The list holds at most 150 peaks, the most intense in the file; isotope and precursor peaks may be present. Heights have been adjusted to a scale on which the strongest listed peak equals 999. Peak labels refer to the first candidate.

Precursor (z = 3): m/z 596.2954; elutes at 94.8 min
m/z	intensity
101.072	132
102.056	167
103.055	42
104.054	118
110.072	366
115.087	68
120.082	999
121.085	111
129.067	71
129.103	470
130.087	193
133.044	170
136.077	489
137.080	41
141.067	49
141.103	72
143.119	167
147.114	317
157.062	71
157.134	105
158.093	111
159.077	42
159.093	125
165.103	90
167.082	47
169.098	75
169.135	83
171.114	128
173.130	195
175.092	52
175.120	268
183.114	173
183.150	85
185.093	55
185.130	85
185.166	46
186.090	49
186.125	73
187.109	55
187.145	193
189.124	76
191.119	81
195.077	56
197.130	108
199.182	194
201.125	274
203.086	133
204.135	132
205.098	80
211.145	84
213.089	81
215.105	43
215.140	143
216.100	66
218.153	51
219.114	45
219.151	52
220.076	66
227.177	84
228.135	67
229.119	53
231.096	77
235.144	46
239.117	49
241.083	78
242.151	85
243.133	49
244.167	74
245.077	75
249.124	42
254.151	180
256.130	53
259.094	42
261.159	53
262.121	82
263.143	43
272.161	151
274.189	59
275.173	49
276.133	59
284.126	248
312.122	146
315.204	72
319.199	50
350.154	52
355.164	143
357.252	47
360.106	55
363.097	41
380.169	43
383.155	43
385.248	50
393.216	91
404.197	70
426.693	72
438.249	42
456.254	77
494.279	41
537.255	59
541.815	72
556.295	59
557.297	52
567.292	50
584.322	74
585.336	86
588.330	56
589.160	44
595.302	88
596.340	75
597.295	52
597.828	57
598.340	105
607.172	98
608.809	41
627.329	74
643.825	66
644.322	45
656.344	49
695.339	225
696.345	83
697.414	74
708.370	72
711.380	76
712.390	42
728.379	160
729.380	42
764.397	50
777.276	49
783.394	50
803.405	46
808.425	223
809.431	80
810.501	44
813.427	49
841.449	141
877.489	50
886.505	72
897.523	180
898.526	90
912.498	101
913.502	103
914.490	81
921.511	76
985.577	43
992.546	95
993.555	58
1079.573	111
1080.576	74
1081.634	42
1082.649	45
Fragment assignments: 147.114 y1 +K, 218.153 y2 +A, 319.199 y3 +T, 456.254 y4 +H, 584.322 y5 +Q, 697.414 y6 +I, 810.501 y7 +L, 897.523 y8 +S, 1081.634 y10 +AI, 363.097 b3 +C[Carbamidomethyl]SD, 607.172 b5 +ED, 777.276 b7 +VA, 129.103 y1-H2O, 130.087 y1-NH3, 201.125 y2-NH3, 438.249 y4-H2O, 567.292 y5-NH3, 589.160 b5-H2O, 133.044 a1, 220.076 a2, 101.072 immonium Q, 102.056 immonium E, 110.072 immonium H, 898.526 y8 13C
Suggested sequence: C[Carbamidomethyl]SDEDVAISLIQHTAK - highly likely
Mods: carbamidomethylation on C1 | Elemental formula: C74H123N21O28S | Backbone bonds with an ion: 12 of 15 | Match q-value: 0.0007 | Protein match: Transcription factor NDT80 (NDT80, Q5ACU9)

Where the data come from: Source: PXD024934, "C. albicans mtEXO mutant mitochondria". This sample is of Candida albicans origin. Experimental condition: material: isolated mitochondria; extract: FASP trypsin digest. The digesting enzyme was trypsin. Acquisition: HCD on LTQ Orbitrap Elite.